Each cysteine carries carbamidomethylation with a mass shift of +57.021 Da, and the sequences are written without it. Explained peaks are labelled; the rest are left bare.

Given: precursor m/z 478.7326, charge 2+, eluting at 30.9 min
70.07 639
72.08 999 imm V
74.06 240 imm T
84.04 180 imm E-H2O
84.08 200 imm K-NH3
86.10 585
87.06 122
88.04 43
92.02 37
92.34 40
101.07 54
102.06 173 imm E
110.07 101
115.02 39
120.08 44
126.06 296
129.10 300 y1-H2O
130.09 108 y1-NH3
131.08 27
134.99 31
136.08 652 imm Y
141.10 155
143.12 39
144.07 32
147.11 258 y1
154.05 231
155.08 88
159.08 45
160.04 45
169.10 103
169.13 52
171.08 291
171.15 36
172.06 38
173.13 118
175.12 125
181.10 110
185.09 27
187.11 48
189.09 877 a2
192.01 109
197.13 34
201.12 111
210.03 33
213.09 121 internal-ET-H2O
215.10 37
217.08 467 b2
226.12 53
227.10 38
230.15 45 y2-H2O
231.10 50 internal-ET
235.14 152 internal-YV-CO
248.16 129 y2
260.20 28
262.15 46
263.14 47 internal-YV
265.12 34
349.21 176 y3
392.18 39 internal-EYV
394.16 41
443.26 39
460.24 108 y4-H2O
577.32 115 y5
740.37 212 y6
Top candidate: SEYVETTK
Est. probability: 0.98
Competing matches: none
Modifications: none | Error: +0.8 ppm | Intensity explained: 57% | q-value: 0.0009 | Organism: Danio rerio

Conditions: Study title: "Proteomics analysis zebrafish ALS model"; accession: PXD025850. The analysed material came from Danio rerio. Proteomics of 6 day old zebrafish larvae comparing a stable C9orf72 knockdown line (C9-miR, synthetic miRNA) with wild-type siblings. The study asks how reduced C9orf72 function alters the larval proteome in an ALS/FTD model. Conditions of this sample: material: whole larvae; time: 6 days post fertilization. Cleaved with trypsin. Which instrument? Q Exactive.